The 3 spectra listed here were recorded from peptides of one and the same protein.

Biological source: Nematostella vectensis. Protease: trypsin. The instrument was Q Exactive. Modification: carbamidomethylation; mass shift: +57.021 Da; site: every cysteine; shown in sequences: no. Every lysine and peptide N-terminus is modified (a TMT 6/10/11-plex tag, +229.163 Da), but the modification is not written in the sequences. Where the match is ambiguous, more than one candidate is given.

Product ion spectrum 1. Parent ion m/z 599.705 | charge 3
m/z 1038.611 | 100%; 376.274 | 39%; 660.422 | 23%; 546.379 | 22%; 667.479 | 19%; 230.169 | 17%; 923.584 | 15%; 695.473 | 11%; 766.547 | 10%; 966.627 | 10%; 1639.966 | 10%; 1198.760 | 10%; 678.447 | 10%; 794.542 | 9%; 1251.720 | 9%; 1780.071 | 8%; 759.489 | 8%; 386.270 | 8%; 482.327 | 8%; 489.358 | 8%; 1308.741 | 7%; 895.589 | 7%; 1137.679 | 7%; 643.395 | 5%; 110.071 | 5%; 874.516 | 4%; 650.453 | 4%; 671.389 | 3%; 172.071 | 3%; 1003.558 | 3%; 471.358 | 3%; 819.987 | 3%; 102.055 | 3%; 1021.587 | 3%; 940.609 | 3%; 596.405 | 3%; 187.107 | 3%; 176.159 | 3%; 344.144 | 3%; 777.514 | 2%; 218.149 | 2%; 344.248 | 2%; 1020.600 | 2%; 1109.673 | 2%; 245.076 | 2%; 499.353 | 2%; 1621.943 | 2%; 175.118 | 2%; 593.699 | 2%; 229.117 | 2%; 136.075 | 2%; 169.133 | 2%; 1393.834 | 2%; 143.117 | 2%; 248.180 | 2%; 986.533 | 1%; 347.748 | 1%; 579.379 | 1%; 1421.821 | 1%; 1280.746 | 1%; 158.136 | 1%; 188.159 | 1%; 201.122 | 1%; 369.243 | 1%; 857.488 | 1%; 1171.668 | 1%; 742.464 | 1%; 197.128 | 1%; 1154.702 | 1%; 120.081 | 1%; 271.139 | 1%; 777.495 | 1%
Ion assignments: 102.06 -> immonium E; 169.13 -> internal PV-CO; 172.07 -> internal NG; 197.13 -> internal PV; 201.12 -> internal VE-CO; 229.12 -> internal VE; 230.17 -> intact tag; 245.08 -> internal ED; 271.14 -> internal VNG; 344.14 -> internal VED; 376.27 -> y(1); 386.27 -> b(1); 471.36 -> a(2); 482.33 -> b(2)-NH3; 489.36 -> y(2); 499.35 -> b(2); 546.38 -> y(3); 579.38 -> b(3)-NH3; 593.70 -> precursor-H2O(3+); 596.41 -> b(3); 643.40 -> y(4)-NH3; 660.42 -> y(4); 667.48 -> a(4); 678.45 -> b(4)-NH3; 695.47 -> b(4); 742.46 -> y(5)-NH3; 759.49 -> y(5); 766.55 -> a(5); 777.51 -> b(5)-NH3; 794.54 -> b(5); 857.49 -> y(6)-NH3; 874.52 -> y(6); 895.59 -> a(6); 923.58 -> b(6); 986.53 -> y(7)-NH3; 1003.56 -> y(7); 1020.60 -> b(7)-H2O; 1021.59 -> b(7)-NH3; 1038.61 -> b(7); 1137.68 -> b(8); 1251.72 -> b(9); 1280.75 -> y(10)-H2O; 1308.74 -> b(10); 1393.83 -> a(11); 1421.82 -> b(11)
Suggested sequence: RLPVVEDVNGIK (high, 99%)

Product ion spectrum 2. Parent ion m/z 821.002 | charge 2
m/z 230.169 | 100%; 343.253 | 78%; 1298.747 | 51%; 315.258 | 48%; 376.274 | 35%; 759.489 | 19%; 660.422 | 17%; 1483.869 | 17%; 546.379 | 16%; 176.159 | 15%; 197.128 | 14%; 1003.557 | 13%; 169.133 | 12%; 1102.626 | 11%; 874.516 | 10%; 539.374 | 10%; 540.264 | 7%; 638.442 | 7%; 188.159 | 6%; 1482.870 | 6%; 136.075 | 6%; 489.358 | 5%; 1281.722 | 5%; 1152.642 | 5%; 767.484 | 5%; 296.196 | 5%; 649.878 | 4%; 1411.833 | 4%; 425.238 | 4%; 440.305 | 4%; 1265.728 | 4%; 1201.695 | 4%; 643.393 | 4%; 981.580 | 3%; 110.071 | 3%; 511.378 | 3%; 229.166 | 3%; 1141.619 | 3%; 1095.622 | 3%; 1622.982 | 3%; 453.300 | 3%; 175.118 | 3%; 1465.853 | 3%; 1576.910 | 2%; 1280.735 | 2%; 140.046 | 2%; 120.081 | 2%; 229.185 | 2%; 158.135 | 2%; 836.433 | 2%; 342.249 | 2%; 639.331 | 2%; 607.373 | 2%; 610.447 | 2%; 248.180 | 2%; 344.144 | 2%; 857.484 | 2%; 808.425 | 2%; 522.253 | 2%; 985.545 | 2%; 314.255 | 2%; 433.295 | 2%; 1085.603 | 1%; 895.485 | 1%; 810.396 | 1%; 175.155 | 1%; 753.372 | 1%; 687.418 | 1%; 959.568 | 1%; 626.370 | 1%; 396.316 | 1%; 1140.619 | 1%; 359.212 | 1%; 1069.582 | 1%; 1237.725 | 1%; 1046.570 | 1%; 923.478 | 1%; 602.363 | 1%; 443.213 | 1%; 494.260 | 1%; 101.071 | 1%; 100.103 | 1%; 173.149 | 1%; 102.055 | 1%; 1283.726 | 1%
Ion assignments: 102.06 -> immonium E; 169.13 -> internal PV-CO; 197.13 -> internal PV; 230.17 -> intact tag; 296.20 -> internal PVV; 315.26 -> a(1); 343.25 -> b(1); 344.14 -> internal VED; 376.27 -> y(1); 425.24 -> internal PVVE; 440.31 -> b(2); 443.21 -> internal VVED; 489.36 -> y(2); 511.38 -> a(3); 539.37 -> b(3); 540.26 -> internal PVVED; 546.38 -> y(3); 610.45 -> a(4); 638.44 -> b(4); 639.33 -> internal PVVEDV; 643.39 -> y(4)-NH3; 649.88 -> y(10)(2+); 660.42 -> y(4); 759.49 -> y(5); 767.48 -> b(5); 857.48 -> y(6)-NH3; 874.52 -> y(6); 981.58 -> b(7); 985.55 -> y(7)-H2O; 1003.56 -> y(7); 1085.60 -> y(8)-NH3; 1095.62 -> b(8); 1102.63 -> y(8); 1152.64 -> b(9); 1201.70 -> y(9); 1237.73 -> a(10); 1265.73 -> b(10); 1280.74 -> y(10)-H2O; 1281.72 -> y(10)-NH3; 1298.75 -> y(10)
Suggested sequence: LPVVEDVNGIK (high, 99%)

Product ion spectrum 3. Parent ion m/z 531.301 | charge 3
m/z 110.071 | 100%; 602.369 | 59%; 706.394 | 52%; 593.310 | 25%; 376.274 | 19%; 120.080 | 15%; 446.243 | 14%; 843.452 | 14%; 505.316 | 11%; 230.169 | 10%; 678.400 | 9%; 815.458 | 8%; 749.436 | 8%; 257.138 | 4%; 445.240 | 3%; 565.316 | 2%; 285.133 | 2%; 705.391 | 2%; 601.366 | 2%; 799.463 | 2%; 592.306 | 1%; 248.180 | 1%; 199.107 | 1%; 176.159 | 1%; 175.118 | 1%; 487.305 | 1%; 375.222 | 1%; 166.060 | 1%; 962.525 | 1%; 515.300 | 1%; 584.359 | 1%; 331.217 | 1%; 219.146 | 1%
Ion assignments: 110.07 -> immonium H; 120.08 -> immonium F; 230.17 -> intact tag; 257.14 -> internal HF-CO; 285.13 -> internal HF; 331.22 -> b(1); 375.22 -> y(4)(2+); 376.27 -> y(1); 446.24 -> b(2); 487.31 -> y(2)-H2O; 505.32 -> y(2); 565.32 -> a(3); 584.36 -> y(3)-H2O; 593.31 -> b(3); 602.37 -> y(3); 678.40 -> a(4); 706.39 -> b(4); 749.44 -> y(4); 815.46 -> a(5); 843.45 -> b(5)
Suggested sequence: TDFLHFPEK (high, 99%)

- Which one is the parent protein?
  Alpha-1,4 glucan phosphorylase (NEMVEDRAFT_v1g246875, A7SR65).

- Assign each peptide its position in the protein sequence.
  RLPVVEDVNGIK (19-30), LPVVEDVNGIK (20-30), TDFLHFPEK (329-337).

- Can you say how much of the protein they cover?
  3% of the protein: 21 of 796 residues.